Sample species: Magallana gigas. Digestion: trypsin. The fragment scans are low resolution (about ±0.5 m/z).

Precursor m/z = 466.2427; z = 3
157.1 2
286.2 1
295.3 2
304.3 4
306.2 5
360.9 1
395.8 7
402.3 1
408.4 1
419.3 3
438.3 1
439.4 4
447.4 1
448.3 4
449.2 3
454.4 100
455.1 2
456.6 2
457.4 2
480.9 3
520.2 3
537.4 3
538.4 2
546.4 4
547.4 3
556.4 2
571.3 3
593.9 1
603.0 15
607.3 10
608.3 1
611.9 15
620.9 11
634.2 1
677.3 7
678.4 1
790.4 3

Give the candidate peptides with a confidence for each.
1. GVEYDLLSTLMR 99%

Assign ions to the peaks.
y2 306.2, y3 419.3, y4 520.2, y5 607.3, y5²⁺ 304.3, y10²⁺ 620.9, b6 677.3, b7 790.4, b7²⁺ 395.8, b8²⁺ 439.4, b10²⁺ 546.4, b9-H2O²⁺ 480.9, b10-H2O²⁺ 537.4, b11-H2O²⁺ 603.0, b11²⁺ or y10-H2O²⁺ 611.9, y5 iso1 608.3, b6 iso1 678.4